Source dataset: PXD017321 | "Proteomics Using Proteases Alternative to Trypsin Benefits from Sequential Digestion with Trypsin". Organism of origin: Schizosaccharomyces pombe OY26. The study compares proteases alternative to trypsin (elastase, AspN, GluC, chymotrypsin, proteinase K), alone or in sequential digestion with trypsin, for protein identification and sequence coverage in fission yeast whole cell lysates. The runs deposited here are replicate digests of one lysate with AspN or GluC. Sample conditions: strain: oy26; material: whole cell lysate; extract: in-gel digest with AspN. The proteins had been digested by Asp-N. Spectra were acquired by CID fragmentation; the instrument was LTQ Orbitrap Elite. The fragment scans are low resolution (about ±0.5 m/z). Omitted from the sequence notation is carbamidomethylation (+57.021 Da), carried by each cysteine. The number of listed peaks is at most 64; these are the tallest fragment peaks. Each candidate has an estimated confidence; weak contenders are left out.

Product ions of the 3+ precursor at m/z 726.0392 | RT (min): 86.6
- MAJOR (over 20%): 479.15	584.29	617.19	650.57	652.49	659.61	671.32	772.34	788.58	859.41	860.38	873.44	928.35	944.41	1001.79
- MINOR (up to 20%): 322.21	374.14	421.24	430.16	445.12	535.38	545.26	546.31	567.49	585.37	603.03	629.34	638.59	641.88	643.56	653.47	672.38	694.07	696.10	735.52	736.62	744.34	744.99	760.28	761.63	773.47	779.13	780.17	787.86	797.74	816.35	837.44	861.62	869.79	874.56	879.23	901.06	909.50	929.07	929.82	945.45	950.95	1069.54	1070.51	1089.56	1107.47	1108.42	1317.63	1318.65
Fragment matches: y2 +FR at 322.21, y3 +V at 421.24, y4 +Y at 584.29, y5 +S at 671.32, y6 +T at 772.34, y7 +T at 873.44, y8 +A at 944.41, y9 +Y at 1107.47, y11 +PI at 1317.63, y11(2+) at 659.61, y16(2+) at 909.50, b8 at 760.28, b9 +V at 859.41, b9(2+) at 430.16, b11 +PI at 1069.54, b11(2+) at 535.38, b13(2+) +YA at 652.49, b18(2+) at 928.35, b19(2+) +F at 1001.79, y13-H2O(2+) at 735.52, y17-H2O(2+) at 950.95, b14-H2O(2+) at 694.07, b16-H2O(2+) at 787.86, y13(2+) or b15-H2O(2+) at 744.34, y4 13C at 585.37, y5 13C at 672.38, y6 13C at 773.47, b9 13C at 860.38, y7 13C at 874.56, y8 13C at 945.45, b11 13C at 1070.51, y9 13C at 1108.42
Interpretation: DAATSSRAVPIYATTSYVFR
Confidence: 0.99
Chemical formula: C97H150N26O31; Bonds covered: 12 of 19; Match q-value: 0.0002; Source protein: Homocysteine synthase (met17, O13326); Neutral mass: 2175.096 Da